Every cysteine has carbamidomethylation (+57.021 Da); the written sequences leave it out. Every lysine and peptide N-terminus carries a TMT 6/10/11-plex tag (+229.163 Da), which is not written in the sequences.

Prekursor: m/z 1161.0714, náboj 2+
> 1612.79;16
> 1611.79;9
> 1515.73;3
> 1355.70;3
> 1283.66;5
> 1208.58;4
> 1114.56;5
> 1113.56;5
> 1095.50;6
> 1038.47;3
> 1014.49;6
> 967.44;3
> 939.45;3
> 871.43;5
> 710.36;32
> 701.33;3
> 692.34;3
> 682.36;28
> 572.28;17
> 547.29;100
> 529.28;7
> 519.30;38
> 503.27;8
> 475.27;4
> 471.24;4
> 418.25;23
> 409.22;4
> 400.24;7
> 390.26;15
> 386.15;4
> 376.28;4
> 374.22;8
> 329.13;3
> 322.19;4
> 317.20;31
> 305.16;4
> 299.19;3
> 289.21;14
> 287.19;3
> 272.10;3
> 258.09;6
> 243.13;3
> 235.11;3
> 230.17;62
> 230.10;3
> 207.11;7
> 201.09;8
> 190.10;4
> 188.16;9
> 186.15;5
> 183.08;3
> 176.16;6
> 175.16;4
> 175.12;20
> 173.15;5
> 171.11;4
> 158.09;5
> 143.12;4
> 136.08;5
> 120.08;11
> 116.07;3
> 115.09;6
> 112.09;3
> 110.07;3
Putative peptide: STEYPCAGLVE(me)GLEYSFR 90%
Elemental formula: C101[13C]4H158N23[15N]O33S; Calculated mass: 2320.1248 Da; Protein: Titin (Ttn, A2ASS6); Location: 20937-20954
Fragment annotation:
175.12: y1
322.19: y2
409.22: y3
572.28: y4
701.33: y5
871.43: y7
1014.49: y8
1113.56: y9
1283.66: y11
1611.79: y14
317.20: b1
418.25: b2
547.29: b3
710.36: b4
967.44: b6
1038.47: b7
1095.50: b8
1208.58: b9
158.09: y1-NH3
305.16: y2-NH3
400.24: b2-H2O
529.28: b3-H2O
692.34: b4-H2O
289.21: a1
390.26: a2
519.30: a3
682.36: a4
939.45: a6
143.12: int GL-CO
171.11: int GL
183.08: int E(me)G-H2O
201.09: int E(me)G
207.11: int SF-CO
230.10: int PC-CO
235.11: int SF
243.13: int VE(me)
258.09: int PC
329.13: int PCA
386.15: int PCAG
112.09: imm(R-NH3)
120.08: imm(F)
136.08: imm(Y)
230.17: tag ion
1114.56: y9 M+1
1612.79: y14 M+1

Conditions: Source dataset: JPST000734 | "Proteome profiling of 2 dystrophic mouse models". Sample source (organism): Mus musculus. Sample conditions: strain: C57BL/6 background; material: tibialis anterior muscle; health: mixed: healthy and Duchenne muscular dystrophy models; time: 16 weeks of age; multiplexed genotypes: wild type, mdx, mdx52 (3 mice each); fraction: IEF fraction 48. The digestion used trypsin. Which instrument and fragmentation? Q Exactive and HCD.